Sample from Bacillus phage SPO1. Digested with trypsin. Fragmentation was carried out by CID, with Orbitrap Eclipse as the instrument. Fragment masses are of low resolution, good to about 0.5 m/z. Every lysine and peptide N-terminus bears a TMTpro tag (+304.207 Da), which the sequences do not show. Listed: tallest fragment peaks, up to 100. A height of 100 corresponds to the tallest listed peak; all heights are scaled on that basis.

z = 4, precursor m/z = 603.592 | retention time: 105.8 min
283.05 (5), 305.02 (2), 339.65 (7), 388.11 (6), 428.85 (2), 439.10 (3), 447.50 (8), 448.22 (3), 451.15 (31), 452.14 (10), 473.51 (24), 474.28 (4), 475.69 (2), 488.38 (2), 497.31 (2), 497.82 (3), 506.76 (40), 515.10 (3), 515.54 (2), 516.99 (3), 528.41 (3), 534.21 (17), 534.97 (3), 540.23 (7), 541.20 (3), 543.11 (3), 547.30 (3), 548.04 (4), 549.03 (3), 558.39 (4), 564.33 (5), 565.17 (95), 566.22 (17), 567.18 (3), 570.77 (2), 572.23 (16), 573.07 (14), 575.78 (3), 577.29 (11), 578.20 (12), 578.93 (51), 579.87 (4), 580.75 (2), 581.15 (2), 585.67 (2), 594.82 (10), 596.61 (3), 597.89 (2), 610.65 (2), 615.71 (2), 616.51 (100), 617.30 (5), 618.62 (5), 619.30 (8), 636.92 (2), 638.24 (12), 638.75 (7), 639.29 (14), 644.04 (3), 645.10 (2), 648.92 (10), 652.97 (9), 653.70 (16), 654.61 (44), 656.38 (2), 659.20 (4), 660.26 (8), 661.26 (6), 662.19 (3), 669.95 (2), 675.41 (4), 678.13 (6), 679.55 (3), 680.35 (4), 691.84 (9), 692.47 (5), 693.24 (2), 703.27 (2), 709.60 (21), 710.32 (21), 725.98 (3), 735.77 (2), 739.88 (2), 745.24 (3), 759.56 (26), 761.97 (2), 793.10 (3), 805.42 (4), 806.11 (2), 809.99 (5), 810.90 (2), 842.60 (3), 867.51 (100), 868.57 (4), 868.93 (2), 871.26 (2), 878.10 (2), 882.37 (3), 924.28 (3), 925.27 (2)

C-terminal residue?
Lysine, written K.

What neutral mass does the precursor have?
2410.339 Da, i.e. (m/z − 1.00728) × 4.

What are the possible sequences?
1. HLHEEGANLIVTDINK	99%

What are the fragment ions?
451.15 is y1; 452.14 is y1+i; 506.76 is b11^3; 565.17 is y2; 566.22 is y2+i; 578.93 is b13^3; 616.51 is b14^3; 653.70 is b9^2; 654.61 is b15^3; 692.47 is b3; 710.32 is b10^2; 759.56 is b11^2; 867.51 is b13^2

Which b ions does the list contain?
b3, b9, b10, b11, b13, b14 and b15.

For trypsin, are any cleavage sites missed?
The peptide contains none.

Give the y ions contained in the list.
y1 and y2.